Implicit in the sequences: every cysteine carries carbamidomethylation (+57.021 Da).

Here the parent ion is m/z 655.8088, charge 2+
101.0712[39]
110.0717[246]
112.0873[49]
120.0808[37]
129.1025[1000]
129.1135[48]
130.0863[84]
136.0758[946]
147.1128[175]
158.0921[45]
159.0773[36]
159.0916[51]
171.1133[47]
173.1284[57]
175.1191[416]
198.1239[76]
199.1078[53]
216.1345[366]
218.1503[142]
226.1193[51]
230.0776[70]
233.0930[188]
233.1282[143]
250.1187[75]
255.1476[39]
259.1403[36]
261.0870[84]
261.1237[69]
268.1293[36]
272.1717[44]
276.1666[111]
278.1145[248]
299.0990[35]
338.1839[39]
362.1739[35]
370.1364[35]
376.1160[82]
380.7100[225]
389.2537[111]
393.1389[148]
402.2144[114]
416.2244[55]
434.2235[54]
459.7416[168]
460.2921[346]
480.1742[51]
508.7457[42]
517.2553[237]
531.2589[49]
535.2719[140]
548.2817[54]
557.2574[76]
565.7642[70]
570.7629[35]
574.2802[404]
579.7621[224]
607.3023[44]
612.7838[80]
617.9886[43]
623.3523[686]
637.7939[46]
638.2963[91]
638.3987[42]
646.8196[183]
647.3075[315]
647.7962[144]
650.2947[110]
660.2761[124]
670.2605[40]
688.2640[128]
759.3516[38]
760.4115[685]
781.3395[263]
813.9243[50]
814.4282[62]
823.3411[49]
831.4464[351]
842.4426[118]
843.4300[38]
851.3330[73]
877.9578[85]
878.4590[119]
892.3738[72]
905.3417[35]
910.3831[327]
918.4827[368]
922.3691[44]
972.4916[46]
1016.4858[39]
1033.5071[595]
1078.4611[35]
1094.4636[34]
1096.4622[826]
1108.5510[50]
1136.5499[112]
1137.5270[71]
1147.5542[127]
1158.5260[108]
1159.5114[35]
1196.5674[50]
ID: YNDSAHYALTR (very high, 99%)
Calculated monoisotopic mass: 1309.6051 Da
Matched intensity: 54%
Cleavages seen: 10 of 10
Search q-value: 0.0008
Neutral mass: 1309.603 Da
Specificity: one end was not made by the enzyme
Stretches of unproven order: none
Interpreted peaks: immonium H at 110.0717 | immonium R-17 at 112.0873 | immonium R at 129.1135 | immonium Y at 136.0758 | y1-17 at 158.0921 | int SA at 159.0773 | y1 at 175.1191 | int ND at 230.0776 | a2 at 250.1187 | y2-17 at 259.1403 | b2-17 at 261.0870 | y2 at 276.1666 | b2 at 278.1145 | b3-17 at 376.1160 | y6^2 at 380.7100 | y3 at 389.2537 | b3 at 393.1389 | y7^2 at 416.2244 | y8^2 at 459.7416 | y4 at 460.2921 | b4 at 480.1742 | y9-17^2 at 508.7457 | y9^2 at 517.2553 | y10-17^2 at 565.7642 | y10^2 at 574.2802 | y5 at 623.3523 | prec-17^2 at 647.3075 | a6 at 660.2761 | b6-18 at 670.2605 | b6 at 688.2640 | y6 at 760.4115 | y7-17 at 814.4282 | a7 at 823.3411 | y7 at 831.4464 | b7 at 851.3330 | b8-17 at 905.3417 | y8 at 918.4827 | b8 at 922.3691 | y9-17 at 1016.4858 | y9 at 1033.5071 | y10 at 1147.5542

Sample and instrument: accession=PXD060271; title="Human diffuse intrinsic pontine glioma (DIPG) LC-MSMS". Species: Homo sapiens. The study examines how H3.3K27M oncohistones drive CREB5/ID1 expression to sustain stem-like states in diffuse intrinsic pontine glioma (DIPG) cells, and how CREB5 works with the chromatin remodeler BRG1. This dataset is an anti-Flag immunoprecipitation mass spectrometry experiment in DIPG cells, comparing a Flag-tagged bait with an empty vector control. Experimental condition: material: cells; extract: anti-Flag immunoprecipitation. Digest: trypsin. The instrument in this experiment was Q Exactive HF; ions were fragmented by HCD.